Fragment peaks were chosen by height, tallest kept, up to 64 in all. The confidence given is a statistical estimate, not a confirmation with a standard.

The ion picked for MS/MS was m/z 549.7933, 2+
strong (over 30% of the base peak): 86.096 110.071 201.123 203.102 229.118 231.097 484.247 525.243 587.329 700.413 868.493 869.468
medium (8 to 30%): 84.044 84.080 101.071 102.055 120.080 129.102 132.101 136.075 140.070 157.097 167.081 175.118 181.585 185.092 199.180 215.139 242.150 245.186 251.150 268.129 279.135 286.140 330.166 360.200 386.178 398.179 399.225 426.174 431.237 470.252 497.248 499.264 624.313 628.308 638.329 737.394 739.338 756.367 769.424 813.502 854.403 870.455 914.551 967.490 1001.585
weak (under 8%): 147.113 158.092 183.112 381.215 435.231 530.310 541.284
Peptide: TEVSSNHVLI
Probability correct: 0.95
Modified residues: none; Molecular formula: C47H79N13O17; Precursor mass error: +0.3 ppm; Matched intensity: 40%; Bond coverage: 5 of 9; Peptide ends: one end was not made by the enzyme; Residues whose order the peaks leave open: S4-V8
Assignments:
132.101: y1
245.186: y2
769.424: y7
868.493: y8
499.264: y9^2+
231.097: b2
330.166: b3
854.403: b8
967.490: b9
484.247: b9^2+
203.102: a2
541.284: precursor-NH3^2+
426.174: int. SSNH
84.044: imm E-H2O
86.096: imm L/I
102.055: imm E
110.071: imm H

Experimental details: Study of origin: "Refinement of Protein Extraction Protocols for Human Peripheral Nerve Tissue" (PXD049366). Species: Homo sapiens. Recorded for this sample: material: sural nerve tissue, fresh frozen; extract: RIPA buffer then 8 M urea, Bullet Blender; dose: 10000 µg tissue. The protease used was trypsin. The instrument in this experiment was Orbitrap Eclipse; ions were fragmented by HCD.